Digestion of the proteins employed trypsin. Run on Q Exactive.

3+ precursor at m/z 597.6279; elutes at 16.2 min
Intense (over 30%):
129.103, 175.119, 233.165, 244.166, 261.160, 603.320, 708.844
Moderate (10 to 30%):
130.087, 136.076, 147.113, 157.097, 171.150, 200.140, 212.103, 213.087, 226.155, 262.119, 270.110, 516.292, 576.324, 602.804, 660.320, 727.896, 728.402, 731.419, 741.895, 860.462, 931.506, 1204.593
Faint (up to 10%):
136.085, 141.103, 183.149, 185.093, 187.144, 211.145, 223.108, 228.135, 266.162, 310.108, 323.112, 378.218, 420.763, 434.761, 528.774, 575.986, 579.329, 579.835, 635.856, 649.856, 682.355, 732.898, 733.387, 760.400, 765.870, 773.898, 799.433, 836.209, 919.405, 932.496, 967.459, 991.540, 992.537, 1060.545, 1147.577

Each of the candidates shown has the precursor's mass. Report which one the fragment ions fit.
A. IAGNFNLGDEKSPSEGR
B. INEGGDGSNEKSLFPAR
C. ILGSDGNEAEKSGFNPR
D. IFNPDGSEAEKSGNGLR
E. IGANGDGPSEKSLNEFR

Result: D, IFNPDGSEAEKSGNGLR. The b and y ions that match come to 2 for A, 3 for B, 1 for C, 14 for D and 1 for E.

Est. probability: 99%
Ions assigned: y1 at 175.119; y5 at 516.292; y6 at 603.320; y7 at 731.419; y8 at 860.462; y9 at 931.506; y10 at 1060.545; y11 at 1147.577; y12 at 1204.593; y12++ at 602.804; y13++ at 660.320; y14++ at 708.844; y15++ at 765.870; b2 at 261.160; a2 at 233.165; internal-PDG at 270.110